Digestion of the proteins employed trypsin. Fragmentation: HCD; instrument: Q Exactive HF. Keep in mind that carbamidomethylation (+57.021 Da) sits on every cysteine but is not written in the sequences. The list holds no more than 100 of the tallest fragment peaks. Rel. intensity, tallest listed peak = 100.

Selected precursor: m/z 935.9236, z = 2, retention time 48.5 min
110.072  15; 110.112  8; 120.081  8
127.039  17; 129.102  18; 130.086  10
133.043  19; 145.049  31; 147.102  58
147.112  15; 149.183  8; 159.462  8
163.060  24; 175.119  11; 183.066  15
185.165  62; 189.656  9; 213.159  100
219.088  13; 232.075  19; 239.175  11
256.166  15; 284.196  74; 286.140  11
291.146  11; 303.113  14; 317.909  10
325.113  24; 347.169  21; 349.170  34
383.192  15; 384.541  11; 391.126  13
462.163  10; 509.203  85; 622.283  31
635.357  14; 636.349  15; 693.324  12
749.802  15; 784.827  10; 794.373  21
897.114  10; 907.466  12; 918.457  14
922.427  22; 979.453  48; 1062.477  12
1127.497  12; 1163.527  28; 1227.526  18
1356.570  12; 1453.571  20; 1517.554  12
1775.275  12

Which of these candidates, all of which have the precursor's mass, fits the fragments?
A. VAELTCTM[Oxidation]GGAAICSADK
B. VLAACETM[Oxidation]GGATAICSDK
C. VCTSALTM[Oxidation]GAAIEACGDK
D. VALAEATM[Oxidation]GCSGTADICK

Best fit: B
The counts of b and y ions that match are 2 for A, 12 for B, 1 for C and 2 for D.

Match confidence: almost certain
Peak assignments: 129.10 (y1-H2O) | 130.09 (y1-NH3) | 133.04 (imm C(cam)) | 147.11 (y1) | 185.17 (a2) | 213.16 (b2) | 232.08 (AC internal) | 256.17 (LAA internal) | 284.20 (b3) | 303.11 (AAC internal) | 349.17 (y3) | 391.13 (CET internal) | 462.16 (ACET internal) | 509.20 (y4) | 622.28 (y5) | 693.32 (y6) | 749.80 (y14-H2O^2) | 794.37 (y7) | 922.43 (y9) | 979.45 (y10) | 1163.53 (y12-CH4SO) | 1227.53 (y12) | 1356.57 (y13)